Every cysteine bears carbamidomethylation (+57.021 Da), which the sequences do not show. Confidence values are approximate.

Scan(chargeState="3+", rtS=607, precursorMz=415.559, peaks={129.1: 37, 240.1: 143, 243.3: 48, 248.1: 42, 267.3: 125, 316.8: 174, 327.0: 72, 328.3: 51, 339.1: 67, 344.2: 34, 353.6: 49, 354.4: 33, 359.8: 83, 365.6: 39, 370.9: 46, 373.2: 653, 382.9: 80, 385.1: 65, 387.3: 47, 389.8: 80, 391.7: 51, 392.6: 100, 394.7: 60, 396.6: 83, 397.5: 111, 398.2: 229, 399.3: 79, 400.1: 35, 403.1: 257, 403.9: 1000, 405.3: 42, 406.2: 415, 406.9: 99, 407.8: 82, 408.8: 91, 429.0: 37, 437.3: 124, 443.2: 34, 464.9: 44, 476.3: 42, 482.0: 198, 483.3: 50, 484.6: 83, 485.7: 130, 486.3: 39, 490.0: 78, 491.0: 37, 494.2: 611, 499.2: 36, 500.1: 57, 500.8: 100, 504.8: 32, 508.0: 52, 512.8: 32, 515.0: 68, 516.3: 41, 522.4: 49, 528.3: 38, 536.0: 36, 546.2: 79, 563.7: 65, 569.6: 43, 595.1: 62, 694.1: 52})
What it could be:
- EQNQIVRETK (99%)
PTMs: none | Formula: C51H89N17O19 | Monoisotopic mass: 1243.6521 Da | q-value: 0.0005 | Organism: Trichococcus patagoniensis | Order taken from the database: E1-Q2, R7-E8, T9-K10
Fragment ions: y6++ = 373.2; y8++ = 494.2; y5++ = 316.8; b2-H2O = 240.1; y4++ = 267.3; y7++ = 437.3; b4 = 500.1; y2 = 248.1; a3 = 344.2

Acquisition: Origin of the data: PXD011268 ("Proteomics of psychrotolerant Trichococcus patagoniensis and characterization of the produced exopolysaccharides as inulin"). This sample is of Trichococcus patagoniensis origin. Recorded for this sample: strain: DSM 18806T; material: cells; treatment: growth at 30 °C; extract: French press lysate, in-gel tryptic digest; fraction: gel slice a. Digested with trypsin. Acquisition: CID on LTQ Orbitrap. Fragment tolerance: 0.5 m/z.